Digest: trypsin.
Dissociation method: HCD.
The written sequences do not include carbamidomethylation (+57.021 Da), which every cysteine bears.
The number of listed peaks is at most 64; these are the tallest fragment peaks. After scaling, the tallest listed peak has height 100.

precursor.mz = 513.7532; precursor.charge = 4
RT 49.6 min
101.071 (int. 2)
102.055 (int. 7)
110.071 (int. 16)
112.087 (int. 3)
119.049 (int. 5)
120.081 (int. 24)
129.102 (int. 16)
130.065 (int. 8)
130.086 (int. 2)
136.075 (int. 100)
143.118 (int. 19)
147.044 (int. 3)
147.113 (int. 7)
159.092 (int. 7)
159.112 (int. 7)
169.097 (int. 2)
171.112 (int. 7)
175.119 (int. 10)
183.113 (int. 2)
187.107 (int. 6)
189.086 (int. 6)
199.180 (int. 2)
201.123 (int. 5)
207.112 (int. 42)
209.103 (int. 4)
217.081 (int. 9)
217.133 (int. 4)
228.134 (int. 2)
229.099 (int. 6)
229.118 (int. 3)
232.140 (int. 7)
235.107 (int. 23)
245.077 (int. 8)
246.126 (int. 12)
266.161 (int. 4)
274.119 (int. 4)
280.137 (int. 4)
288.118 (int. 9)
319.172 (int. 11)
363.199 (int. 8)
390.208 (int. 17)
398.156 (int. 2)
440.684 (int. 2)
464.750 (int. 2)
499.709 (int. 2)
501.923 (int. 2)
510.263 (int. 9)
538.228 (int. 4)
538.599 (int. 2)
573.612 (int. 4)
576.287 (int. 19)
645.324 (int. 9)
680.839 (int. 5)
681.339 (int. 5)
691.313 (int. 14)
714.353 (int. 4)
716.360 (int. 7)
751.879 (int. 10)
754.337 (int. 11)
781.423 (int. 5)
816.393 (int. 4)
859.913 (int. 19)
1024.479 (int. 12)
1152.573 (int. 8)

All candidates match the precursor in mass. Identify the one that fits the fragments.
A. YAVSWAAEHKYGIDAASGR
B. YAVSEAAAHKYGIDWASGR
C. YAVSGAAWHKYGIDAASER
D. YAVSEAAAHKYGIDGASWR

Answer: B

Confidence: very high
Ion assignments:
175.119: y1 +R
232.140: y2 +G
319.172: y3 +S
390.208: y4 +A
576.287: y5 +W
691.313: y6 +D
1024.479: y9 +YGI
1152.573: y10 +K
645.324: y11++ +H
680.839: y12++ +A
716.360: y13++ +A
751.879: y14++ +A
816.393: y15++ +E
859.913: y16++ +S
573.612: y16+++
235.107: b2 +YA
681.339: b13++
280.137: y5-NH3++
207.112: a2
143.118: internal AV-CO
159.112: internal VS-CO
169.097: internal VS-H2O
171.112: internal AV
187.107: internal VS
189.086: internal SE-CO
201.123: internal ID-CO
209.103: internal AH
217.081: internal SE
229.118: internal ID
266.161: internal HK
288.118: internal SEA
102.055: imm E
110.071: imm H
112.087: imm R-NH3
136.075: imm Y
159.092: imm W